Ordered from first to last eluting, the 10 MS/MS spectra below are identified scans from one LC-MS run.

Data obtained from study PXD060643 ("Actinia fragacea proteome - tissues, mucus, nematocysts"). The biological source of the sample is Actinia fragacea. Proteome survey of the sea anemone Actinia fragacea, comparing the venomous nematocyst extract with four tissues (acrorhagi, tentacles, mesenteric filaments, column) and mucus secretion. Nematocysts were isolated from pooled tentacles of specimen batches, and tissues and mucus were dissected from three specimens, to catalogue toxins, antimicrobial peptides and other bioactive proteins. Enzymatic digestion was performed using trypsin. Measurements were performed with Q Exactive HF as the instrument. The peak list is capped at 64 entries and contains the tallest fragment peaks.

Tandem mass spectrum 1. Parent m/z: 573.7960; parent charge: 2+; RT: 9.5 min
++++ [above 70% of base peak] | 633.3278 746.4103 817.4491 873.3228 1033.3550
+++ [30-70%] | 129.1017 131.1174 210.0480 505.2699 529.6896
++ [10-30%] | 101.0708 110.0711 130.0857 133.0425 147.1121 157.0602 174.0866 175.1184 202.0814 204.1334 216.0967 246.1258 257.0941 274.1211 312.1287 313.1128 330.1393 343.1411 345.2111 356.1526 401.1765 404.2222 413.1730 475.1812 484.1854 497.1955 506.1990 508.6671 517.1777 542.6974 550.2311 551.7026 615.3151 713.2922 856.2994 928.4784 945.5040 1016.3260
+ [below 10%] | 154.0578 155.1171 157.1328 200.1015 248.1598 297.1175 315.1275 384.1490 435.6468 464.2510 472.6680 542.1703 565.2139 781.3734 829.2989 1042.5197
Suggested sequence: NSQALQTTQR
Certainty: 99%
Modified residues: none
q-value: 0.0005
Matched peaks: 175.1184 = y1+ | 404.2222 = y3+ | 505.2699 = y4+ | 633.3278 = y5+ | 746.4103 = y6+ | 817.4491 = y7+ | 945.5040 = y8+ | 202.0814 = b2+ | 330.1393 = b3+ | 401.1765 = b4+ | 615.3151 = y5-H2O+ | 928.4784 = y8-NH3+ | 464.2510 = y8-H2O++ | 312.1287 = b3-H2O+ | 313.1128 = b3-NH3+ | 384.1490 = b4-NH3+ | 174.0866 = a2+ | 101.0708 = imm. Q

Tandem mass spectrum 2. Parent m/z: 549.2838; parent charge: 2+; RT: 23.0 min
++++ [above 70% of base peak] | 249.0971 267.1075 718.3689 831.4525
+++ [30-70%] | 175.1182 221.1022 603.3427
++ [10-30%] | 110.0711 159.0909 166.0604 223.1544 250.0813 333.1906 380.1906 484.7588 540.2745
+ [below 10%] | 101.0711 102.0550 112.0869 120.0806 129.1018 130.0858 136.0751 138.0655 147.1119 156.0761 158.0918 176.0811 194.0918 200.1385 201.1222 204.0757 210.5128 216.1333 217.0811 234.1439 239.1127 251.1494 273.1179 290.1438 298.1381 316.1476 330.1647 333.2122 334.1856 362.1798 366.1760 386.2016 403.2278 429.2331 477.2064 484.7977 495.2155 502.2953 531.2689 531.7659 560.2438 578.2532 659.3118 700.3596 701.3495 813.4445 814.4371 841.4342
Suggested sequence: EHIDTVLDR
Certainty: 99%
Modified residues: none
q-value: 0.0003
Matched peaks: 175.1182 = y1+ | 290.1438 = y2+ | 403.2278 = y3+ | 502.2953 = y4+ | 603.3427 = y5+ | 718.3689 = y6+ | 831.4525 = y7+ | 484.7588 = y8++ | 267.1075 = b2+ | 380.1906 = b3+ | 495.2155 = b4+ | 158.0918 = y1-NH3+ | 273.1179 = y2-NH3+ | 386.2016 = y3-NH3+ | 700.3596 = y6-H2O+ | 701.3495 = y6-NH3+ | 813.4445 = y7-H2O+ | 249.0971 = b2-H2O+ | 362.1798 = b3-H2O+ | 477.2064 = b4-H2O+ | 578.2532 = b5-H2O+ | 102.0550 = a1+ | 239.1127 = a2+ | 540.2745 = prec-H2O++ | 201.1222 = int TV | 217.0811 = int DT | 223.1544 = int HI-CO | 251.1494 = int HI | 298.1381 = int DTV-H2O | 316.1476 = int DTV | 330.1647 = int IDT | 366.1760 = int HID | 429.2331 = int IDTV | 110.0711 = imm. H | 112.0869 = imm. R-NH3

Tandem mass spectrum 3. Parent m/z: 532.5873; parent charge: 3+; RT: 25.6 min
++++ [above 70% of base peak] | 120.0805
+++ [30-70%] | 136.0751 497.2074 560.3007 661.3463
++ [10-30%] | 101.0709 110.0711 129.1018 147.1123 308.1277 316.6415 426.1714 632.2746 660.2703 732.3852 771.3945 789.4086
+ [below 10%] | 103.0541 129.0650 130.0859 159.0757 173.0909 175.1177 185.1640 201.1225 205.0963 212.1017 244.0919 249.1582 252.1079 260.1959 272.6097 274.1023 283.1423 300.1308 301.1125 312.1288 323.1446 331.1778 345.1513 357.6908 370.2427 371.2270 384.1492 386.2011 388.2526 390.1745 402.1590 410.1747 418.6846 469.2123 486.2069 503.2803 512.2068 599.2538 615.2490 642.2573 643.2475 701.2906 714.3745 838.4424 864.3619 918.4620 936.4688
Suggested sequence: SSHNAYFGATGDQLK
Certainty: 99%
Modified residues: none
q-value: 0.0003
Matched peaks: 147.1123 = y1+ | 260.1959 = y2+ | 388.2526 = y3+ | 503.2803 = y4+ | 560.3007 = y5+ | 661.3463 = y6+ | 331.1778 = y6++ | 732.3852 = y7+ | 789.4086 = y8+ | 936.4688 = y9+ | 312.1288 = b3+ | 426.1714 = b4+ | 497.2074 = b5+ | 660.2703 = b6+ | 864.3619 = b8+ | 129.1018 = y1-H2O+ | 130.0859 = y1-NH3+ | 370.2427 = y3-H2O+ | 371.2270 = y3-NH3+ | 714.3745 = y7-H2O+ | 357.6908 = y7-H2O++ | 771.3945 = y8-H2O+ | 386.2011 = y8-H2O++ | 918.4620 = y9-H2O+ | 642.2573 = b6-H2O+ | 643.2475 = b6-NH3+ | 469.2123 = a5+ | 632.2746 = a6+ | 129.0650 = int GA | 159.0757 = int TG | 173.0909 = int AT | 205.0963 = int FG | 244.0919 = int DQ | 252.1079 = int HN | 274.1023 = int TGD | 301.1125 = int GDQ | 323.1446 = int HNA | 402.1590 = int TGDQ | 410.1747 = int SHNA | 486.2069 = int HNAY | 101.0709 = imm. Q | 110.0711 = imm. H | 120.0805 = imm. F | 136.0751 = imm. Y

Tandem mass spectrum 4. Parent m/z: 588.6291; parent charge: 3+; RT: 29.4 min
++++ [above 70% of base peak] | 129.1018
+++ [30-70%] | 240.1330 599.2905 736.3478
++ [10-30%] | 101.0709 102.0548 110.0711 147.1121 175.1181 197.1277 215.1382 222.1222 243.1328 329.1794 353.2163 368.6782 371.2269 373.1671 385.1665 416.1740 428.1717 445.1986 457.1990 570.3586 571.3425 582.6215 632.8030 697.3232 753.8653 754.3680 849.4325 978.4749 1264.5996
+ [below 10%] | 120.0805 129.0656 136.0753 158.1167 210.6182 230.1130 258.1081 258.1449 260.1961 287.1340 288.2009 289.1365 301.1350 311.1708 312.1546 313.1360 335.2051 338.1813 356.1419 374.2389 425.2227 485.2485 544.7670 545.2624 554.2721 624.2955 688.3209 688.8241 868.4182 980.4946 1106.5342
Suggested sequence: EKLESAQEIHNFYR
Certainty: 99%
Modified residues: none
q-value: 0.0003
Matched peaks: 175.1181 = y1+ | 338.1813 = y2+ | 485.2485 = y3+ | 599.2905 = y4+ | 736.3478 = y5+ | 368.6782 = y5++ | 849.4325 = y6+ | 425.2227 = y6++ | 978.4749 = y7+ | 1106.5342 = y8+ | 1264.5996 = y10+ | 632.8030 = y10++ | 697.3232 = y11++ | 753.8653 = y12++ | 258.1449 = b2+ | 371.2269 = b3+ | 544.7670 = y8-H2O++ | 545.2624 = y8-NH3++ | 624.2955 = y10-NH3++ | 688.3209 = y11-H2O++ | 240.1330 = b2-H2O+ | 353.2163 = b3-H2O+ | 102.0548 = a1+ | 582.6215 = prec-H2O+++ | 215.1382 = int LE-CO | 230.1130 = int QE-CO | 243.1328 = int LE | 258.1081 = int QE | 287.1340 = int SAQ | 416.1740 = int ESAQ | 101.0709 = imm. Q | 110.0711 = imm. H | 120.0805 = imm. F | 136.0753 = imm. Y | 688.8241 = y11-H2O++ isotope | 754.3680 = y12++ isotope

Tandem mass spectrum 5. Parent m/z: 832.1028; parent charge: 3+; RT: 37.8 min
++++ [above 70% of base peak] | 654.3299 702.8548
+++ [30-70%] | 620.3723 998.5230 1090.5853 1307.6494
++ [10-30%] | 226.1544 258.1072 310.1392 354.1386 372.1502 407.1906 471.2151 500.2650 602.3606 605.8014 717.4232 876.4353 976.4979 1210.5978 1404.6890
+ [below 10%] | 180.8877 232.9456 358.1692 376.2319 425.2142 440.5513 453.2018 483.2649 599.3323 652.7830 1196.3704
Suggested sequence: EQNVPKPTPVPPPDPTAETQVPR
Certainty: 90%
Modified residues: none
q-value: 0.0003
Matched peaks: 998.5230 = y9+ | 1210.5978 = y11+ | 605.8014 = y11++ | 1307.6494 = y12+ | 654.3299 = y12++ | 1404.6890 = y13+ | 702.8548 = y13++ | 258.1072 = b2+ | 372.1502 = b3+ | 471.2151 = b4+ | 1090.5853 = b10+ | 354.1386 = b3-H2O+ | 453.2018 = b4-H2O+ | 226.1544 = int PK | 310.1392 = int PPD | 407.1906 = int PPPD | 620.3723 = int PKPTPV

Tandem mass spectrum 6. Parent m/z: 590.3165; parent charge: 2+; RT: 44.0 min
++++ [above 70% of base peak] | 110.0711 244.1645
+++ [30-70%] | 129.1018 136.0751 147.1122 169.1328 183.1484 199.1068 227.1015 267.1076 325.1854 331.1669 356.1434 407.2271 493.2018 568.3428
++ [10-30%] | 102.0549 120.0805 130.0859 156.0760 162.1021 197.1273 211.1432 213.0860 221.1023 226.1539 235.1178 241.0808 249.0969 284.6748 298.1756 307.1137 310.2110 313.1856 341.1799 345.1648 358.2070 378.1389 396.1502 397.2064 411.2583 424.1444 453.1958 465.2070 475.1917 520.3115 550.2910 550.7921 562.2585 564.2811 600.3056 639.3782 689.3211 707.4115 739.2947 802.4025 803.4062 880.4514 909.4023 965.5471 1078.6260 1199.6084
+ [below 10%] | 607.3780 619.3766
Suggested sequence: SGTSDIVLPYK
Certainty: 90%
Modified residues: none
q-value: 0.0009
Matched peaks: 147.1122 = y1+ | 407.2271 = y3+ | 520.3115 = y4+ | 619.3766 = y5+ | 129.1018 = y1-H2O+ | 130.0859 = y1-NH3+ | 136.0751 = imm. Y

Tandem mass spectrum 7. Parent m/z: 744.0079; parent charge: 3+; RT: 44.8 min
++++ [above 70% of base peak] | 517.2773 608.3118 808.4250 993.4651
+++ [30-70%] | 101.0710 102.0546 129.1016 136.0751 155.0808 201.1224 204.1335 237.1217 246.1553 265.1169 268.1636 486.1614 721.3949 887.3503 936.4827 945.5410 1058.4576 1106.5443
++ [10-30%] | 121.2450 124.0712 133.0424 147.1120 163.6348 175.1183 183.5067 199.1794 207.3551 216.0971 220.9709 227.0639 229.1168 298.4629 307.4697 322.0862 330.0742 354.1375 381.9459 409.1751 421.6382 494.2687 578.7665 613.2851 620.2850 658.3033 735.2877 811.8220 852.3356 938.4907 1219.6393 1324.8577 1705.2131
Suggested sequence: VEDTNVTYEDQQSINTFAR
Certainty: 90%
Modified residues: none
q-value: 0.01
Matched peaks: 175.1183 = y1+ | 246.1553 = y2+ | 494.2687 = y4+ | 608.3118 = y5+ | 721.3949 = y6+ | 808.4250 = y7+ | 936.4827 = y8+ | 229.1168 = b2+ | 658.3033 = b6+ | 201.1224 = a2+ | 101.0710 = imm. Q | 102.0546 = imm. E | 136.0751 = imm. Y

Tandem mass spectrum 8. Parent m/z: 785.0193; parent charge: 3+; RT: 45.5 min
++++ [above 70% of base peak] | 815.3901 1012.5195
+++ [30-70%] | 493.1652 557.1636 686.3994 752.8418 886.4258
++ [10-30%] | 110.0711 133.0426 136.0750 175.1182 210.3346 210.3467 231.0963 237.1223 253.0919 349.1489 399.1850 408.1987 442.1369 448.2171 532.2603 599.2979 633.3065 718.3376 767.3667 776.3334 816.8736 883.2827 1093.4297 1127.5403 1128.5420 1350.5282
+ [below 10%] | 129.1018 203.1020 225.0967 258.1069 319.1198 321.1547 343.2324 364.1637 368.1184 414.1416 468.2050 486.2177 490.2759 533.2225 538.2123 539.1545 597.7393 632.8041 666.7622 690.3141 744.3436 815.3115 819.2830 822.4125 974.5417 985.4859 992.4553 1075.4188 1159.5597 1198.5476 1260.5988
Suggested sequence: TYC[+57.0215]GSHSNSVTSSVAPWGNWR
Certainty: 90%
Modified residues: carbamidomethylation on C3
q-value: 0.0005
Matched peaks: 175.1182 = y1+ | 532.2603 = y4+ | 718.3376 = y5+ | 815.3901 = y6+ | 408.1987 = y6++ | 886.4258 = y7+ | 985.4859 = y8+ | 1159.5597 = y10+ | 1260.5988 = y11+ | 1093.4297 = b10+ | 597.7393 = b11++ | 1075.4188 = b10-H2O+ | 538.2123 = b10-H2O++ | 1350.5282 = b13-H2O+ | 237.1223 = a2+ | 110.0711 = imm. H | 133.0426 = imm. C(cam) | 136.0750 = imm. Y

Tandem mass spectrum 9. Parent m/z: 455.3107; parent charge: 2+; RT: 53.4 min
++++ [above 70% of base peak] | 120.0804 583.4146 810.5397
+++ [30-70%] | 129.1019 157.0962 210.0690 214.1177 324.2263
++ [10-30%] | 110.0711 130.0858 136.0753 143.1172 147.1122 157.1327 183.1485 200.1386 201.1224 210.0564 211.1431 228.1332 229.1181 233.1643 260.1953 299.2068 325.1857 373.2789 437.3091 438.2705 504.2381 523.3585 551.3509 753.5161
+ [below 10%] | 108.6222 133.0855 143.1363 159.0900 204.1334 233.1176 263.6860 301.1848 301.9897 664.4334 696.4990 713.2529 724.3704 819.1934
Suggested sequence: VGGLPILLK
Certainty: 99%
Modified residues: none
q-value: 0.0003
Matched peaks: 147.1122 = y1+ | 260.1953 = y2+ | 373.2789 = y3+ | 583.4146 = y5+ | 696.4990 = y6+ | 753.5161 = y7+ | 810.5397 = y8+ | 157.0962 = b2+ | 214.1177 = b3+ | 130.0858 = y1-NH3+ | 129.1019 = a2+ | 183.1485 = int LP-CO | 211.1431 = int LP | 228.1332 = int GGL | 324.2263 = int LPI | 325.1857 = int GGLP | 437.3091 = int LPIL

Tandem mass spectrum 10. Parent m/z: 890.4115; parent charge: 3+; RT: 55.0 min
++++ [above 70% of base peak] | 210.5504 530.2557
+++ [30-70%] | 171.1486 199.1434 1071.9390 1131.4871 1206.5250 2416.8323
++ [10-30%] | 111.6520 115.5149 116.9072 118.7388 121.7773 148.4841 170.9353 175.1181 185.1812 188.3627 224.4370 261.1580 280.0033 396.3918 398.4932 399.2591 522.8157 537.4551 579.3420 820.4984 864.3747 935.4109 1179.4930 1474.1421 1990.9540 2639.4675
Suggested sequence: VVLSQATYNYFDHPYEPDPEER
Certainty: 90%
Modified residues: none
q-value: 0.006
Matched peaks: 175.1181 = y1+ | 530.2557 = y4+ | 1131.4871 = y9+ | 1071.9390 = y17++ | 1179.4930 = y19++ | 199.1434 = b2+ | 399.2591 = b4+ | 171.1486 = a2+